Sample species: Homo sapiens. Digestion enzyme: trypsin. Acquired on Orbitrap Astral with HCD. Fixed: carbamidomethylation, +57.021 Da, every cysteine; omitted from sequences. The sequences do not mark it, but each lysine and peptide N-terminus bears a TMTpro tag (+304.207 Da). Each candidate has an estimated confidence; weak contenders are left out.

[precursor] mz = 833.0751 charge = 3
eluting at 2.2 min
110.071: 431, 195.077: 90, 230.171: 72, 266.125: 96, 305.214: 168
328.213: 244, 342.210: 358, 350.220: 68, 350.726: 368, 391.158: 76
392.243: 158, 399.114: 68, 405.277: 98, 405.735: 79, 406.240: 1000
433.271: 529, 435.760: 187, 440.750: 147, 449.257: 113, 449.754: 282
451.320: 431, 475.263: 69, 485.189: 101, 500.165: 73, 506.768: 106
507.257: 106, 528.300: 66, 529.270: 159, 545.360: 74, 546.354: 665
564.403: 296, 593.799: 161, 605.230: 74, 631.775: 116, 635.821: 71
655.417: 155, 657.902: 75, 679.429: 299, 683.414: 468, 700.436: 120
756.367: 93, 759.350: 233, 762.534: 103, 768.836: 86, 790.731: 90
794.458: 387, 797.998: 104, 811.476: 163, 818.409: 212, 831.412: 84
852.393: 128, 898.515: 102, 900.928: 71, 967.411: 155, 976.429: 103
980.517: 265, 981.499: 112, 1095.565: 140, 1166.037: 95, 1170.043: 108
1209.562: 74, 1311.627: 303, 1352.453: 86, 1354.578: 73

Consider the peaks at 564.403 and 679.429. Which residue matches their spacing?
They sit 115.026 apart, and that matches aspartate (D) (residue mass 115.027).

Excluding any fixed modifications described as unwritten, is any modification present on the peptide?
No, none.

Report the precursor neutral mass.
2496.203 Da, which is the difference m/z − 1.00728 multiplied by 3.

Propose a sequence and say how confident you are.
1) QLHQSCQTDDGEDDLK (99%)

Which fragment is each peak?
451.320: y1, 564.403: y2, 679.429: y3, 794.458: y4, 980.517: y6, 1311.627: y9, 976.429: y14^2, 433.271: b1, 546.354: b2, 683.414: b3, 342.210: b3^2, 811.476: b4, 406.240: b4^2, 898.515: b5, 449.754: b5^2, 593.799: b7^2, 759.350: b10^2, 852.393: b12^2, 967.411: b14^2, 440.750: b5-18^2, 635.821: b8-17^2, 405.277: a1, 655.417: a3, 266.125: internal HQ, 110.071: imm(H), 305.214: tag ion

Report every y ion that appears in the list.
y1, y2, y3, y4, y6, y9 and y14.

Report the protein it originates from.
COP9 signalosome complex subunit 2 (COPS2, P61201), residues 174 to 189.

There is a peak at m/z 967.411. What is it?
m/z 967.411 corresponds to b14^2, i.e. the first 14 residues (QLHQSCQTDDGEDD), charge 2+.

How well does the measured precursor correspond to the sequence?
From the calculated m/z, 833.0755, an error of -0.5 ppm follows.